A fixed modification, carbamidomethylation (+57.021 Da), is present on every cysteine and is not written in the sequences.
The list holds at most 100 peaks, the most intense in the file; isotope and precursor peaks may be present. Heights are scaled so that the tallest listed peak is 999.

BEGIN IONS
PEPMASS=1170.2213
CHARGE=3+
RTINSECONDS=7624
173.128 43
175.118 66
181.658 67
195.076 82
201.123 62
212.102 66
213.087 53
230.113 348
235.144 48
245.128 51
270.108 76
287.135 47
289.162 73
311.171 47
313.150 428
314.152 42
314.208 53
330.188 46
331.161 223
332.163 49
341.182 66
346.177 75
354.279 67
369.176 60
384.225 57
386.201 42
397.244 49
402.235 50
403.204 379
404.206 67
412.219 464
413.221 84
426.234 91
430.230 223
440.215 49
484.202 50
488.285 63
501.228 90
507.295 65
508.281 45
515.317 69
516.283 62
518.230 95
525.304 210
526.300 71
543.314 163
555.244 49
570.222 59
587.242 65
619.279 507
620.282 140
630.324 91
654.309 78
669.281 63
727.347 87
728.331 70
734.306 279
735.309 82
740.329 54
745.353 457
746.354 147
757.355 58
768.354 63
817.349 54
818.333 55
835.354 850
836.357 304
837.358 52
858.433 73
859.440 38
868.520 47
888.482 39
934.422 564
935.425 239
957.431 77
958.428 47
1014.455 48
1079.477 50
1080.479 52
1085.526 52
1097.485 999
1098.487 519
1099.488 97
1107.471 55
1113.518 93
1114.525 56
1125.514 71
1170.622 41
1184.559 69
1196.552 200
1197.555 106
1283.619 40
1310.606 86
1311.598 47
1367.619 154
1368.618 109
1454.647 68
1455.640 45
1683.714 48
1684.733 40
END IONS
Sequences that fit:
#1 TQTVLPFTGLNDPDGVAVDNSGNVYVTDTDNNR [near certain]
Molecular formula: C148H230N42O57; Theoretical neutral mass: 3507.6390 Da; Measured neutral mass: 3507.642 Da; Residues the ladder does not order: T1-Q2, P6-T8, G9-V18, D19-N20
Identified fragments: y9 (1097.485); y7 (835.354); y8 (934.422); y9 13C (1098.487); y5 (619.279); b4-H2O (412.219); b3-H2O (313.150); y3 (403.204); b2 (230.113); y7 13C (836.357); y6 (734.306); y8 13C (935.425); b4 (430.230); b3 (331.161); b5-H2O (525.304); y10 (1196.552); b5 (543.314); y12 (1367.619); y5 13C (620.282); y12 13C (1368.618); y10 13C (1197.555); y9 13C2 (1099.488); y4 (518.230); internal-PFTGLN (630.324); y11 (1310.606); b4-H2O 13C (413.221); y6 13C (735.309); internal-PDG (270.108); internal-PFT (346.177); y2 (289.162); a5 (515.317); y13 (1454.647); y3 13C (404.206); y1 (175.118); b2-H2O (212.102); internal-PFTGL (516.283); internal-TV (201.123); internal-PDGV (369.176); y7-NH3 (818.333); y7-H2O (817.349); b2-NH3 (213.087); internal-TVL (314.208); y7 13C2 (837.358); y9-H2O 13C (1080.479); internal-PF (245.128); y9-H2O (1079.477); a4 (402.235); b3 13C (332.163); internal-LNDP (440.215); y15 (1683.714); y13 13C (1455.640); internal-TV-CO (173.128); b3-H2O 13C (314.152); internal-TGLN (386.201); b8 (888.482)

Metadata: In terms of species, the sample is from Mycobacterium tuberculosis H37Rv. Peptides were generated by digestion with trypsin. Which instrument? Orbitrap Eclipse.